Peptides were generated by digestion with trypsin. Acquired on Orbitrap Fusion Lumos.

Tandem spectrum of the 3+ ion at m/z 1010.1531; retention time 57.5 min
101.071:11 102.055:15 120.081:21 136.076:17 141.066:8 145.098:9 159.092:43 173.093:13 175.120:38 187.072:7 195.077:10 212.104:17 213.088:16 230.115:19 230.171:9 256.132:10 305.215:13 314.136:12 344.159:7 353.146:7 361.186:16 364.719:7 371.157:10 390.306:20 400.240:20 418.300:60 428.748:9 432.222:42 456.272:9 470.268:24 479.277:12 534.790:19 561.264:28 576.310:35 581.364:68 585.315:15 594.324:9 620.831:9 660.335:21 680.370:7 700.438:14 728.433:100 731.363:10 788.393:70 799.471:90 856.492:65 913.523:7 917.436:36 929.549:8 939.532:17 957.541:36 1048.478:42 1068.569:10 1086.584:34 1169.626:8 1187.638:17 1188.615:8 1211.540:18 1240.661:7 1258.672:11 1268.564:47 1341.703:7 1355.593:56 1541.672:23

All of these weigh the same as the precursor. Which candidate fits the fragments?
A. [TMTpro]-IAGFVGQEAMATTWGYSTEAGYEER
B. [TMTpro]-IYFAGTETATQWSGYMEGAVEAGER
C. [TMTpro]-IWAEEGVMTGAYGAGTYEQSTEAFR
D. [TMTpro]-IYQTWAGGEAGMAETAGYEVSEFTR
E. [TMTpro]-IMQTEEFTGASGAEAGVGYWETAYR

B, which is [TMTpro]-IYFAGTETATQWSGYMEGAVEAGER.

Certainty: very strong, 99%
Matched peaks: 101.071 -> Imm-Q; 102.055 -> Imm-E; 120.081 -> Imm-F; 136.076 -> Imm-Y; 145.098 -> internal TA-CO; 159.092 -> Imm-W; 173.093 -> internal TA; 175.120 -> y1; 187.072 -> internal EG; 212.104 -> internal TQ-H2O; 230.115 -> internal TQ; 305.215 -> whole tag; 344.159 -> y3-NH3; 361.186 -> y3; 390.306 -> a1; 418.300 -> b1; 432.222 -> y4; 561.264 -> y5; 581.364 -> b2; 660.335 -> y6; 700.438 -> a3; 728.433 -> b3; 788.393 -> y8; 799.471 -> b4; 856.492 -> b5; 917.436 -> y9; 929.549 -> a6; 939.532 -> b6-H2O; 957.541 -> b6; 1048.478 -> y10; 1068.569 -> b7-H2O; 1086.584 -> b7; 1169.626 -> b8-H2O; 1187.638 -> b8; 1211.540 -> y11; 1240.661 -> b9-H2O; 1258.672 -> b9; 1268.564 -> y12; 1341.703 -> b10-H2O; 1355.593 -> y13; 1541.672 -> y14